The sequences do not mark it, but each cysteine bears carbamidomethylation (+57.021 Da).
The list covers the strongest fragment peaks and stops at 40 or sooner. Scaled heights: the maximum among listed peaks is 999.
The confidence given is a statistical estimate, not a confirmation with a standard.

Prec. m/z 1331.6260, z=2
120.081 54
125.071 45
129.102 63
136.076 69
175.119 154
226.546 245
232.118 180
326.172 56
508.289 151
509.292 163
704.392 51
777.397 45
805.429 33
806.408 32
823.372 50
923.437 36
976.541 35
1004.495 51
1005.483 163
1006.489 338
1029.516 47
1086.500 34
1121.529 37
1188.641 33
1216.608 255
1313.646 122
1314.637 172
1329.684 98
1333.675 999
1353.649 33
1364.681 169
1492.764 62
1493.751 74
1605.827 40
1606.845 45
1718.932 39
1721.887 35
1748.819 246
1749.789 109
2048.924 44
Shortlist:
- TGYTGEDGFELYLPANETPFVWR - very likely
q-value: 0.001 | Organism: Fervidobacterium pennivorans | Stretches of unproven order: T1-E10, P14-E17, P19-W22
Ion assignments:
175.119  y1+
704.392  y5+
805.429  y6+
1216.608  y10+
1329.684  y11+
1492.764  y12+
1605.827  y13+
120.081  Imm-F
136.076  Imm-Y

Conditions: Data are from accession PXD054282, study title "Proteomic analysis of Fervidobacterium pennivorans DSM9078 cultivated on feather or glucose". The sample material stems from Fervidobacterium pennivorans DSM 9078. The sample: strain: DSM 9078; genome: CP003260. Proteolysis: trypsin. These spectra were measured on Orbitrap Exploris 480.